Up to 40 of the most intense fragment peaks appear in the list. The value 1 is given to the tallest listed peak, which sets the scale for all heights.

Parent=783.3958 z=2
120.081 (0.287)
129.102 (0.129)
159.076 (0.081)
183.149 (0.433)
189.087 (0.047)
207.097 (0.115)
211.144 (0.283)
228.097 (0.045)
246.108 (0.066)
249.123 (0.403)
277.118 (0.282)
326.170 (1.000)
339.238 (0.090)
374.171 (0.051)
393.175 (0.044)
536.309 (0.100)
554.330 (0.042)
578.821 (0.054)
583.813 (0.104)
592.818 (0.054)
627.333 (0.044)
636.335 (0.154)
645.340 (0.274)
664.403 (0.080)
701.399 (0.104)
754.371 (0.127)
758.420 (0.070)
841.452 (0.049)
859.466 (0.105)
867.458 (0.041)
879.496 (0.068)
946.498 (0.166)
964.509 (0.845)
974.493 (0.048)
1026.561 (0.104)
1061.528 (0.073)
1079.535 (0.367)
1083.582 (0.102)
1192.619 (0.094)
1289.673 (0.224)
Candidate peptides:
1. FEPLDPLKGGTFGTS, near certain
Mods: none
Elemental formula: C72H108N16O23
Calculated mass: 1564.7773 Da
Cleavages seen: 7 of 14
Precursor neutral mass: 1564.777 Da
Order not shown by the fragments: F1-E2, K8-G13, T14-S15
Assigned peaks:
| m/z | ion |
|---|---|
| 120.081 | imm. F |
| 159.076 | GT internal |
| 183.149 | PL-CO internal |
| 189.087 | y_2-H2O |
| 207.097 | y_2 |
| 211.144 | PL internal |
| 246.108 | y_3-H2O |
| 249.123 | a_2 |
| 277.118 | b_2 |
| 326.170 | PLD internal |
| 339.238 | PLK internal |
| 374.171 | b_3 |
| 393.175 | y_4-H2O |
| 536.309 | PLDPL internal |
| 554.330 | PLKGGT internal |
| 636.335 | y_13-H2O^2 |
| 645.340 | y_13^2 |
| 664.403 | PLDPLK internal |
| 754.371 | y_8 |
| 867.458 | y_9 |
| 946.498 | y_10-H2O |
| 964.509 | y_10 |
| 1061.528 | y_11-H2O |
| 1079.535 | y_11 |
| 1192.619 | y_12 |
| 1289.673 | y_13 |

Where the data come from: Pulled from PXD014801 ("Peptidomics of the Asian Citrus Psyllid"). The sample was obtained from Diaphorina citri. Peptides extracted with phenol, chloroform/methanol or TCA/acetone methods, separated by centrifugal ultrafiltration, desalted, and analysed by high-resolution LC-MS/MS on an Orbitrap Fusion Lumos. Data were acquired on peptides that had not been treated with a protease. Run on Orbitrap Fusion Lumos.